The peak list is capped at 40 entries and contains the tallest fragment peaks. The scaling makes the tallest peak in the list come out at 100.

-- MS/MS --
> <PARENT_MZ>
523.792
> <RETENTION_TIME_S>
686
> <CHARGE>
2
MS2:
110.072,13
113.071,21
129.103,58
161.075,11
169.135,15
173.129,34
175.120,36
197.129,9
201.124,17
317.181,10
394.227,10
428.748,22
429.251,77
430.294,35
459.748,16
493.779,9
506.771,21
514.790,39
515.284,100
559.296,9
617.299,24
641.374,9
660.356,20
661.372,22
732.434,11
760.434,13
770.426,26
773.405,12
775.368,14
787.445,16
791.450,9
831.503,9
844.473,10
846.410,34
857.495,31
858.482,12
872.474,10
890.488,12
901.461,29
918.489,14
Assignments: 175.120 -> y1; 394.227 -> y6²⁺; 430.294 -> y3; 459.748 -> y7²⁺; 514.790 -> precursor-H2O²⁺; 515.284 -> precursor-NH3²⁺; 617.299 -> b5; 641.374 -> y5-NH3; 770.426 -> y6-NH3; 773.405 -> b6; 787.445 -> y6; 844.473 -> a7; 872.474 -> b7; 901.461 -> y7-NH3; 918.489 -> y7
Peptide call: KMELDRVR (confidence 90%)
PTMs: none | Elemental formula: C43H79N15O13S | Share of listed intensity explained: 43% | Cleavages seen: 5 of 7 | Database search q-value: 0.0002 | Precursor neutral mass: 1045.569 Da | Order not shown by the fragments: E3-D5

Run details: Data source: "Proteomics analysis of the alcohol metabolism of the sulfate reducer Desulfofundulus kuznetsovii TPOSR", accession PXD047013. This sample is of Desulfofundulus sp. TPOSR origin. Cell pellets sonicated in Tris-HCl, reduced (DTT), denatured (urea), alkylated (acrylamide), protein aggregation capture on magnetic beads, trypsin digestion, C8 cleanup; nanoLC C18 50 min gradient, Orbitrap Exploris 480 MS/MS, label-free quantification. Sample conditions: strain: TPOSR (DSM 110707); genome: GCF_011393055.1; material: cells; treatment: lactate (20 mM) as electron donor; time: mid-exponential phase. Digest: trypsin. Fragment spectra were generated by HCD and measured on Orbitrap Exploris 480.